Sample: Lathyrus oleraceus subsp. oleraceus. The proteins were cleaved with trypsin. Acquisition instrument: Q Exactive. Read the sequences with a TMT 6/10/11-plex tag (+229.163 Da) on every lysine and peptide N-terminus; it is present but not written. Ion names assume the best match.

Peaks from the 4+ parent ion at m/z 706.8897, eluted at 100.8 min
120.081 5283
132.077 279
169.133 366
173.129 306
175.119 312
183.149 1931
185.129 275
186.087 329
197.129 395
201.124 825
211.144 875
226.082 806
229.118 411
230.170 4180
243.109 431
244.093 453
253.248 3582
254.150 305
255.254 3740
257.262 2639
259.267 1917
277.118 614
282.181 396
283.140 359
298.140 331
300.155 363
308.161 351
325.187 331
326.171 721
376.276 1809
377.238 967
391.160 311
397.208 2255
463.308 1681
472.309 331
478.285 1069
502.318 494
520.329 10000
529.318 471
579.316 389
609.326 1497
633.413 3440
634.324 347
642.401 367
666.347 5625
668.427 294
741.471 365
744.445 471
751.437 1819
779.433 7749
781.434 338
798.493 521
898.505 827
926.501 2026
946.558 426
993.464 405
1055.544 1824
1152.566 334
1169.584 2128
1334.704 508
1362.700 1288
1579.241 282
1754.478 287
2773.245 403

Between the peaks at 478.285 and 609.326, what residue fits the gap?
The spacing comes out at 131.041. That corresponds to methionine (M), residue mass 131.040.

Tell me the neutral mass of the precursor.
2823.530 Da, from (m/z − 1.00728) × 4.

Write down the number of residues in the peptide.
22 residues.

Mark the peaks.
y1 +K	376.276
y2 +S	463.308
y3 +G	520.329
y4 +L	633.413
y7 +ANQ	946.558
b1 +F	377.238
b2 +T	478.285
b3 +M	609.326
b4 +G	666.347
b5 +L	779.433
b6 +F	926.501
b7 +E	1055.544
b8 +N	1169.584
y3-H2O	502.318
y5-NH3	744.445
b8-NH3	1152.566
b10-NH3	1362.700
a5	751.437
a6	898.505
int LS-CO	173.129
int PL-CO	183.149
int LA	185.129
int AN	186.087
int LS	201.124
int PL	211.144
int EN-H2O	226.082
int DL	229.118
int NQ	243.109
int EN	244.093
int FE	277.118
int PLA	282.181
int LAD	300.155
int NPL	325.187
int FEN	391.160
int PLAD	397.208
imm(F)	120.081
cleaved tag	230.170

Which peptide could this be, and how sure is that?
FTMGLFENPLADLSLANQLGSK, 99%

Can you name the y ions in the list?
y1, y2, y3, y4 and y7.

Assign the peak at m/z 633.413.
m/z 633.413 is labelled y4, which refers to the last 4 residues (LGSK), charge 1+.

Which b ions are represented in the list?
b1, b2, b3, b4, b5, b6, b7 and b8.

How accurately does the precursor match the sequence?
The calculated m/z equals 706.8884; accordingly, the error equals +1.8 ppm.